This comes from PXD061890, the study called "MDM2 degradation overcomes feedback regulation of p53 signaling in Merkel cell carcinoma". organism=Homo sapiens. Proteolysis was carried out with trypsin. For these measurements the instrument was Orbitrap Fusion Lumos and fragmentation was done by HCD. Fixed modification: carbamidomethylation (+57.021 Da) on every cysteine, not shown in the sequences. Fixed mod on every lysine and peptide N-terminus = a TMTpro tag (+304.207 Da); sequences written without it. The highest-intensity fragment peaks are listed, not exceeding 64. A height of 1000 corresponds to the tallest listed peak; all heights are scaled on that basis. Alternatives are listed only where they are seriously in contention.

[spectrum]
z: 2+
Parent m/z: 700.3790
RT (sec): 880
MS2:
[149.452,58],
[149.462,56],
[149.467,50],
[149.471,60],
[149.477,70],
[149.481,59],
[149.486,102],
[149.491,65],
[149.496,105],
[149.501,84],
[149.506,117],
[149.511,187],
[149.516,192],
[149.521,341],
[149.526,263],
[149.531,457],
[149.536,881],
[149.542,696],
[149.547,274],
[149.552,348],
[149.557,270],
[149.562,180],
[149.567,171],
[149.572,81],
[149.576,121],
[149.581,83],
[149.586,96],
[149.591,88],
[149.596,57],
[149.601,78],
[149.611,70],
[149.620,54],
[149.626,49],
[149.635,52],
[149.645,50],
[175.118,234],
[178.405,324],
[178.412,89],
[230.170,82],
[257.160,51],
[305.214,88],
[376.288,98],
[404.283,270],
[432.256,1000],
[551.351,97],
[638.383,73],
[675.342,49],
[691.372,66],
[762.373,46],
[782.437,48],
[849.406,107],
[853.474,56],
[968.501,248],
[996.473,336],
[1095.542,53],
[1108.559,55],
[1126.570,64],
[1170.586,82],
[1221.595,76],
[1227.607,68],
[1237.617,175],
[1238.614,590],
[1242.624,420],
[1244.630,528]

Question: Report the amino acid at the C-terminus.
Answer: Arginine (R).

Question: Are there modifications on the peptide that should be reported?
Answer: No modification to report.

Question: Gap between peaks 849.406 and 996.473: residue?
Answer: Measured gap 147.067 versus residue mass 147.068: a match to phenylalanine (F).

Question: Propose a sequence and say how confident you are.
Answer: VFSSGADGTVR
Estimated probability: 0.99

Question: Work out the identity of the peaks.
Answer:
175.118 y1
432.256 y4
675.342 y7
762.373 y8
849.406 y9
996.473 y10
404.283 b1
551.351 b2
638.383 b3
782.437 b5
853.474 b6
968.501 b7
1126.570 b9
257.160 y2-NH3
1108.559 b9-H2O
376.288 a1
691.372 precursor-H2O++
305.214 cleaved tag

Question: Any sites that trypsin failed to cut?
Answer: Zero missed sites.

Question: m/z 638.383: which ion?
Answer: The ion b3 gives the peak at m/z 638.383; it corresponds to the first 3 residues (VFS), charge 1+.

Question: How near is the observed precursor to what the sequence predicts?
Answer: The calculated m/z is 700.3787, so the error is +0.5 ppm.